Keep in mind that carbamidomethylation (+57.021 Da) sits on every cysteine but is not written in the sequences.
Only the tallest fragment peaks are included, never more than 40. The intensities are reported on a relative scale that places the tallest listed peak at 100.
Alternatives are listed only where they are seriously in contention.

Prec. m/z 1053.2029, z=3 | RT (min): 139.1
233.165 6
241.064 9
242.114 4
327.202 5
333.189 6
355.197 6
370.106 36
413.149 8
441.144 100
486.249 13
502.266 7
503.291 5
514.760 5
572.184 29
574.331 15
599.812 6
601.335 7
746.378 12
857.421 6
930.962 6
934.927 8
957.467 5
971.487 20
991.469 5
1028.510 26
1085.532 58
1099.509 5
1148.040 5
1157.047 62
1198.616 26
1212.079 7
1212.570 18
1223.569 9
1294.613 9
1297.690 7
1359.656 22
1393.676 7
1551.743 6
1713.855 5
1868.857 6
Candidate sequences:
* FLDEDTIFHLQPSGLFVIGGPQGDAGLTGR (0.90)
Elemental formula: C143H217N37O44
Error: -0.4 ppm
Share of listed intensity explained: 45%
Cleavages seen: 11 of 29
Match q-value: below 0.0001
Protein's organism: Nematostella vectensis
Precursor neutral mass: 3156.587 Da
Order not shown by the fragments: F1-Q11, P12-L15, P21-Q22, G23-D24, G26-L27, T28-R30
Matched peaks: 333.189: y3; 503.291: y5; 574.331: y6; 746.378: y8; 971.487: y10; 486.249: y10++; 1028.510: y11; 514.760: y11++; 1085.532: y12; 1198.616: y13; 599.812: y13++; 1297.690: y14; 1359.656: b11; 1713.855: b15; 857.421: b15++; 930.962: b16++; 233.165: a2; 242.114: internal PSG; 327.202: internal VIGG; 355.197: internal PSGL; 502.266: internal PSGLF; 601.335: internal PSGLFV

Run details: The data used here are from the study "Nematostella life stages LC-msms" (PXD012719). This one is from Nematostella vectensis. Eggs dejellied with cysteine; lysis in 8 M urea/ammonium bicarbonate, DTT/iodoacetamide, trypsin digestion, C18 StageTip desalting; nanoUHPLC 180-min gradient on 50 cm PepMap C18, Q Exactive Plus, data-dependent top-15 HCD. The proteins had been digested by trypsin. Precursor fragmentation: HCD.